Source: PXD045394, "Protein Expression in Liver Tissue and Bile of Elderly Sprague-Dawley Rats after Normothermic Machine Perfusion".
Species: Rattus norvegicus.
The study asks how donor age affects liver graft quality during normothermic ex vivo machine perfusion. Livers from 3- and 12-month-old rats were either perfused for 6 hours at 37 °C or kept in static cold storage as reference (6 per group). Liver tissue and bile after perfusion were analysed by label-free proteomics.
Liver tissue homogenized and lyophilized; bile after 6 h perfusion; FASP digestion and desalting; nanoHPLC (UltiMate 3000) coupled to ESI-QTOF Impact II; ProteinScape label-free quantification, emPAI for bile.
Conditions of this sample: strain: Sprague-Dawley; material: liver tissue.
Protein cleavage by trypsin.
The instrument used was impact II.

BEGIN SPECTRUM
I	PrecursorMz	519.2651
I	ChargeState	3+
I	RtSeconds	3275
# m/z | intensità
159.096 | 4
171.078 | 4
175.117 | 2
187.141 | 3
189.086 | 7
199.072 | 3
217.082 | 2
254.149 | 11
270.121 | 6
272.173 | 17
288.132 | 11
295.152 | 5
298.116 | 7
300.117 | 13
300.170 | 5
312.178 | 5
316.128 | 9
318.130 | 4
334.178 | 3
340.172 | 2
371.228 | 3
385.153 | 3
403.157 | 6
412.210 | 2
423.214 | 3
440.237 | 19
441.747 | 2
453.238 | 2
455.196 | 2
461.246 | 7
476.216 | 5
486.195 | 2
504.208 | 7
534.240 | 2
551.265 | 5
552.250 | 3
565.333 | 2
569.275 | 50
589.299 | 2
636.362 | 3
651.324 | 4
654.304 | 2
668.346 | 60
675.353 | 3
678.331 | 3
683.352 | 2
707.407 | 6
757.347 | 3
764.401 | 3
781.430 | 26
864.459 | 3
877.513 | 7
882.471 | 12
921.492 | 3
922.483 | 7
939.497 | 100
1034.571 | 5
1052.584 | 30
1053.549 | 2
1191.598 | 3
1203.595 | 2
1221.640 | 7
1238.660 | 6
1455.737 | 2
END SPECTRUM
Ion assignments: b(2)-H2O 171.078, y(1) 175.117, b(2) 189.086, int(SE-H2O) 199.072, int(SE) 217.082, int(WI-CO) 272.173, int(EW-CO) 288.132, y(2)-NH3 295.152, int(EW-H2O) 298.116, b(3)-H2O 300.117, int(WI) 300.170, y(2) 312.178, int(EW) 316.128, b(3) 318.130, int(GTLV) 371.228, int(SEW-H2O) 385.153, int(SEW) 403.157, y(3)-NH3 423.214, y(3) 440.237, y(7)++ 441.747, y(8)-H2O++ 461.246, a(4) 476.216, b(4)-H2O 486.195, b(4) 504.208, y(4)-H2O 551.265, y(4)-NH3 552.250, y(4) 569.275, y(5)-NH3 651.324, y(5) 668.346, y(11)-H2O++ 675.353, b(7)-H2O 757.347, y(6)-NH3 764.401, y(6) 781.430, y(7)-H2O 864.459, y(7) 882.471, y(8)-H2O 921.492, y(8)-NH3 922.483, y(8) 939.497, y(9)-H2O 1034.571, y(9) 1052.584, y(10)-NH3 1221.640, y(10) 1238.660
Best candidate: TSEWIGTLVEQHR
Certainty: very strong, 99%
Other contenders: none close
Chemical formula: C68H106N20O22
Precursor mass error: -3.6 ppm
Intensity explained: 86%
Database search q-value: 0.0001
Order not fixed by the main ion series: T1-S2